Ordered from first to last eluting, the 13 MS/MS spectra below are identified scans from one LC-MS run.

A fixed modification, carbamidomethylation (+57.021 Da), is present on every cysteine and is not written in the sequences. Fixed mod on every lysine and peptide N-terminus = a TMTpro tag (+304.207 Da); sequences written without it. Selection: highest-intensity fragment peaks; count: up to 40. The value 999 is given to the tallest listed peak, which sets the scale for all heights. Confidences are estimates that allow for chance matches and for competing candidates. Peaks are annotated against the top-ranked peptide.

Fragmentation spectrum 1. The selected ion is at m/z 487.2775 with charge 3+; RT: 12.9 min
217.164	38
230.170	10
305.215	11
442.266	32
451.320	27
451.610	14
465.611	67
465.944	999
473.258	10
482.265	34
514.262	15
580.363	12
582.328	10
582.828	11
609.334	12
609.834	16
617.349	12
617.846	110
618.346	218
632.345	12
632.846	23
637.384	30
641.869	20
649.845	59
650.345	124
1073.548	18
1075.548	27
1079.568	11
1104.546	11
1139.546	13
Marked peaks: y1 +K 451.320, y2 +E 580.363, y3 +G 637.384, p-CH4SO³⁺ 465.944, cleaved tag 305.215
Peptide: RM[+15.9949]NTGEK
Est. probability: 0.90

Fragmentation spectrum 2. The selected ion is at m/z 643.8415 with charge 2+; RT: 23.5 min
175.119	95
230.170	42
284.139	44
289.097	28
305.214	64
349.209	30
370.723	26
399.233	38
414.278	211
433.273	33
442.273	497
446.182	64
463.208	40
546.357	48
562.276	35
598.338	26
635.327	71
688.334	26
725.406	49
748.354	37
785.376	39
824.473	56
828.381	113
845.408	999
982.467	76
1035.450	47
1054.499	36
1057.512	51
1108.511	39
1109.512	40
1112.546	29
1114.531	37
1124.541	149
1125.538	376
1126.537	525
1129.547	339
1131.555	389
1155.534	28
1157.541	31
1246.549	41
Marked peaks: y1 +R 175.119, y3 +CQ 463.208, y4 +V 562.276, y5 +W 748.354, y6 +P 845.408, b1 +H 442.273, b3 +PW 725.406, b4 +V 824.473, y3-NH3 446.182, y6-NH3 828.381, a1 414.278, p-NH3²⁺ 635.327, int. PW 284.139, int. CQ 289.097, cleaved tag 305.214
Peptide: HPWVCQR
Est. probability: 0.99

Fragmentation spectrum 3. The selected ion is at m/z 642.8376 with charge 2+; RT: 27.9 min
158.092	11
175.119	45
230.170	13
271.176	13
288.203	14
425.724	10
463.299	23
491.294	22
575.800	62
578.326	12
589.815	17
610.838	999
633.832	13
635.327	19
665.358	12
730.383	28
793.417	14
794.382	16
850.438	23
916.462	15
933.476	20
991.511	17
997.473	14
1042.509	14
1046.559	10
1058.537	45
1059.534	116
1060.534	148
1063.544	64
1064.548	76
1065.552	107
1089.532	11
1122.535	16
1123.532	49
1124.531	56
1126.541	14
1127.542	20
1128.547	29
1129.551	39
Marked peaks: y1 +R 175.119, y2 +L 288.203, y7 794.382, b1 +W 491.294, b2 +S 578.326, b3 +S 665.358, b4 +Q 793.417, b5 +G 850.438, b6 +M[+15.9949] 997.473, y1-NH3 158.092, y2-NH3 271.176, y7-CH4SO 730.383, b6-CH4SO 933.476, b7-CH4SO 1046.559, a1 463.299, p-CH4SO²⁺ 610.838, p-H2O²⁺ 633.832
Peptide: WSSQGM[+15.9949]LR
Est. probability: 0.90

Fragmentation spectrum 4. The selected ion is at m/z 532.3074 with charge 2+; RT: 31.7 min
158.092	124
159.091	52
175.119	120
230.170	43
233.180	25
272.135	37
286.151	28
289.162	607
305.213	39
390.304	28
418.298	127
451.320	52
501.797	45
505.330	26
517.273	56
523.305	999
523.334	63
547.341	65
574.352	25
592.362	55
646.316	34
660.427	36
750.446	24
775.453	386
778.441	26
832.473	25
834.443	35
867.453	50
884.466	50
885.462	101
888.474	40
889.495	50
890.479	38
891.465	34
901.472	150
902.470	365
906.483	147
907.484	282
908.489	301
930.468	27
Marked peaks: y1 +R 175.119, y3 +GG 289.162, y5 +LD 517.273, y6 +E 646.316, b1 +L 418.298, b2 +E 547.341, b3 +L 660.427, b4 +D 775.453, b5 +G 832.473, b6 +G 889.495, y1-NH3 158.092, y3-NH3 272.135, a1 390.304, p-H2O²⁺ 523.305, cleaved tag 305.213
Peptide: LELDGGR
Est. probability: 0.99

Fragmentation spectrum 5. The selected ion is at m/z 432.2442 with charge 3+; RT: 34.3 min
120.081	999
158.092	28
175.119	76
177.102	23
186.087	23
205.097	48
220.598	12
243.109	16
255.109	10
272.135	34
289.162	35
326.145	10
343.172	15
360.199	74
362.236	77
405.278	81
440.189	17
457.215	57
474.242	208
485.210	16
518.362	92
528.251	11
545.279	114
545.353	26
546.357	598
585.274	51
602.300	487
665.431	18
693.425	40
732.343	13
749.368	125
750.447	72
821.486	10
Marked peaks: y1 +R 175.119, y2 +N 289.162, y3 +A 360.199, y4 +N 474.242, y5 +A 545.279, y6 +G 602.300, y7 +F 749.368, b1 +G 362.236, b3 +AL 546.357, b4 +F 693.425, b5 +G 750.447, b6 +A 821.486, y1-NH3 158.092, y2-NH3 272.135, y3-NH3 343.172, y4-NH3 457.215, y5-NH3 528.251, y6-NH3 585.274, y7-NH3 732.343, a2 405.278, a3 518.362, a4 665.431, int. FG-CO 177.102, int. AN 186.087, int. FG 205.097, int. GAN 243.109, F immonium 120.081
Peptide: GALFGANANR
Est. probability: 0.99

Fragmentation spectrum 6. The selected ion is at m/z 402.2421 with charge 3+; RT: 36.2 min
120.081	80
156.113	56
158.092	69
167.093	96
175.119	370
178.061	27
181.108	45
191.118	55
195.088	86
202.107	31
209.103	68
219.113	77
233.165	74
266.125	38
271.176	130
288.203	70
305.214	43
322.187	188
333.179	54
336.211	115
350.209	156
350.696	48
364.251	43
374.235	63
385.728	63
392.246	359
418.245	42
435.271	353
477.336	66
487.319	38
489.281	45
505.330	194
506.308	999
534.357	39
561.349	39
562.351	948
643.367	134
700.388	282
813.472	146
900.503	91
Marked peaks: y1 +R 175.119, y2 +I 288.203, y3 +F 435.271, y4 +A 506.308, y5 +H 643.367, y5²⁺ 322.187, y6 +G 700.388, y6²⁺ 350.696, y7 +L 813.472, b1 +S 392.246, b2 +L 505.330, b3 +G 562.351, b4²⁺ +H 350.209, b5²⁺ +A 385.728, y1-NH3 158.092, y2-NH3 271.176, y3-NH3 418.245, y4-NH3 489.281, b2-H2O 487.319, a1 364.251, a2 477.336, a3 534.357, int. GH-CO 167.093, int. HA-CO 181.108, int. AF-CO 191.118, int. GH 195.088, int. HA 209.103, int. AF 219.113, int. GHA 266.125, F immonium 120.081, cleaved tag 305.214
Peptide: SLGHAFIR
Est. probability: 0.99

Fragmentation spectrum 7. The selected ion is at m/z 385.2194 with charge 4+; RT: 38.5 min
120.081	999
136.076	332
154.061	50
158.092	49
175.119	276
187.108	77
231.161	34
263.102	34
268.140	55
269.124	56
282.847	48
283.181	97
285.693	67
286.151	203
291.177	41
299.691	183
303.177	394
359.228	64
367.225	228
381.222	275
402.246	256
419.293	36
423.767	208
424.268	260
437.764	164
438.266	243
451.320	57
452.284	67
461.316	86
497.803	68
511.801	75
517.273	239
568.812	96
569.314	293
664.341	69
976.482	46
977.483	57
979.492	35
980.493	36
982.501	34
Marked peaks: y1 +R 175.119, y2 +Q 303.177, y3 +V 402.246, y4 +D 517.273, y5 +F 664.341, b1 +R 461.316, b1²⁺ 231.161, b2²⁺ +H 299.691, b3²⁺ +Y 381.222, b4²⁺ +L 437.764, b6²⁺ +FD 568.812, y1-NH3 158.092, y2-NH3 286.151, b2-NH3²⁺ 291.177, int. FD 263.102, F immonium 120.081, Y immonium 136.076
Peptide: RHYLFDVQR
Est. probability: 0.99

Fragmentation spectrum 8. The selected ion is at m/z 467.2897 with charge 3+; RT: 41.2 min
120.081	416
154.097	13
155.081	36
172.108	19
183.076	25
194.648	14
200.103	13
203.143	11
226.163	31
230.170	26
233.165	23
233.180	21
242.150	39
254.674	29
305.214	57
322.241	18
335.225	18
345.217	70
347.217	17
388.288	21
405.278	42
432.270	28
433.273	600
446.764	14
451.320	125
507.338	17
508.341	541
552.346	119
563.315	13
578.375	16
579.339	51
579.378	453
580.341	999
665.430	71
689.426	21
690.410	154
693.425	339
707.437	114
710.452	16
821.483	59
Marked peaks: y1 +K 451.320, y1²⁺ 226.163, y2 +G 508.341, y2²⁺ 254.674, y3 +A 579.378, y4 +Q 707.437, b1 +Q 433.273, b2 +F 580.341, b3 +L 693.425, b4 +Q 821.483, y4-H2O 689.426, y4-NH3 690.410, b2-NH3 563.315, a1 405.278, a2 552.346, a3 665.430, int. QA-CO 172.108, int. QA 200.103, int. LQ 242.150, F immonium 120.081, cleaved tag 305.214
Peptide: QFLQAGK
Est. probability: 0.99

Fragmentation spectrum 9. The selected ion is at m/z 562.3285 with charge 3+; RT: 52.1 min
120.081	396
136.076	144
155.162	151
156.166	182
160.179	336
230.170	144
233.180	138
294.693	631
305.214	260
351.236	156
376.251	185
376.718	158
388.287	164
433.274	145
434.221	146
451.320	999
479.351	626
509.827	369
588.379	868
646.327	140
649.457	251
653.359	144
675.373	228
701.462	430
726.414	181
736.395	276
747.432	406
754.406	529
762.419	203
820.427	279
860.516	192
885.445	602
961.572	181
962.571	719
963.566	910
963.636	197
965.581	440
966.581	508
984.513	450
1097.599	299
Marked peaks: y1 +K 451.320, y2 +H 588.379, y2²⁺ 294.693, y3 +L 701.462, y3²⁺ 351.236, b3 +NAY 653.359, b4 +T 754.406, b5 +M 885.445, b6 +V 984.513, b7 +L 1097.599, b4-H2O 736.395, a4 726.414, Y immonium 136.076, cleaved tag 305.214
Peptide: NAYTMVLHK
Est. probability: 0.98

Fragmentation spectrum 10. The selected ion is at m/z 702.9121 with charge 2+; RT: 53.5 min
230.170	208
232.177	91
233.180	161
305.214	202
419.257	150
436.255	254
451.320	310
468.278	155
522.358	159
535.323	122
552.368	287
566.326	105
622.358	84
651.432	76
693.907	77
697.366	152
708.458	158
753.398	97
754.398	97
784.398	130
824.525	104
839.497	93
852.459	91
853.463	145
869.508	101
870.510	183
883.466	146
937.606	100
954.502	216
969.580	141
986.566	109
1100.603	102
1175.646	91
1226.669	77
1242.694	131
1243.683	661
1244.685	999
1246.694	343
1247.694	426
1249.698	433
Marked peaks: y1 +K 451.320, y2 +A 522.358, y4 +SV 708.458, y5 +M 839.497, y6 +F 986.566, b1 +N 419.257, b2 +F 566.326, b3 +M 697.366, b4 +S 784.398, b5 +V 883.466, b6 +A 954.502, p-H2O²⁺ 693.907, cleaved tag 305.214
Peptide: NFMSVAK
Est. probability: 0.99

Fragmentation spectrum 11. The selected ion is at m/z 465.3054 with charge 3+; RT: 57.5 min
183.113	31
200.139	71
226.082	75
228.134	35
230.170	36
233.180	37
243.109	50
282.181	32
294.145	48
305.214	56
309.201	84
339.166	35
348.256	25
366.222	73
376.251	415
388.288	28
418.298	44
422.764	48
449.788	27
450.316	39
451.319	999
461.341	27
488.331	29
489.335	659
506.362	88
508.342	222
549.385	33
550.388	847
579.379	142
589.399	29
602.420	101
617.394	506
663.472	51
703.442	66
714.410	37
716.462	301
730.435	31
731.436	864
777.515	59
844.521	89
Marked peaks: y1 +K 451.319, y2 +G 508.342, y3 +A 579.379, b1 +I 418.298, b2 +A 489.335, b3 +L 602.420, b4 +N 716.462, a2 461.341, int. VAG 228.134, cleaved tag 305.214
Peptide: IALNVAGK
Est. probability: 0.99

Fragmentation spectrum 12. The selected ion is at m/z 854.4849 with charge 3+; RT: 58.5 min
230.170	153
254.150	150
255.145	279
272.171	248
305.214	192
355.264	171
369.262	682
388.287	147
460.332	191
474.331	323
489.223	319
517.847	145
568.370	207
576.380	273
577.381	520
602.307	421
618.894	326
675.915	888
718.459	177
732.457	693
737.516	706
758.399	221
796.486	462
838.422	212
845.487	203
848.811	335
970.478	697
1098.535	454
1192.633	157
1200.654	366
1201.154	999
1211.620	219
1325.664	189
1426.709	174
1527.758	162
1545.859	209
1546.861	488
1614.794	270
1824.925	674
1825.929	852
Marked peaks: y2 +PR 272.171, y4 +GC 489.223, y5 +L 602.307, y7 +GV 758.399, y9 +DP 970.478, y10 +Q 1098.535, y11 +L 1211.620, y12 +N 1325.664, y13 +T 1426.709, y14 +T 1527.758, y15 +S 1614.794, y17 +PI 1824.925, b1 +K 737.516, b1²⁺ 369.262, b3²⁺ +PI 474.331, b4²⁺ +S 517.847, b5²⁺ +T 568.370, b6²⁺ +T 618.894, b7²⁺ +N 675.915, b8²⁺ +L 732.457, b9²⁺ +Q 796.486, y2-NH3 255.145, y8-NH3 838.422, b10-NH3²⁺ 845.487, p-NH3³⁺ 848.811, int. PGV 254.150, cleaved tag 305.214, y17 13C 1825.929
Peptide: KPISTTNLQDPGVLGCPR
Est. probability: 0.99

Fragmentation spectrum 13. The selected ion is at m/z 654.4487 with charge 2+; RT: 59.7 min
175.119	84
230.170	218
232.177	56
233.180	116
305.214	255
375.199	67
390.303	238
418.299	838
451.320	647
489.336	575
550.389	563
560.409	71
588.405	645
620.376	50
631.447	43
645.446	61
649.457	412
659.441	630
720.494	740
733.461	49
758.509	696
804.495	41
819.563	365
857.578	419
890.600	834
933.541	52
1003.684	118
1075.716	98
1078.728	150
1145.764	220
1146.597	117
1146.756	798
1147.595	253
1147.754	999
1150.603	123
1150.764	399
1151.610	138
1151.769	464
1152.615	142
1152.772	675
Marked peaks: y1 +K 451.320, y2 +V 550.389, y3 +V 649.457, y4 +A 720.494, y5 +V 819.563, y6 +A 890.600, b1 +L 418.299, b2 +A 489.336, b3 +V 588.405, b4 +A 659.441, b5 +V 758.509, b6 +V 857.578, y3-H2O 631.447, a1 390.303, a3 560.409, p-H2O²⁺ 645.446, cleaved tag 305.214
Peptide: LAVAVVK
Est. probability: 0.98

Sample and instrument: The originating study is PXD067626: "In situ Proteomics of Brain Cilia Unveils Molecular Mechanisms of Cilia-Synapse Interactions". Organism of origin: Mus musculus. Proteins were proteolysed with trypsin. Fragmented by HCD.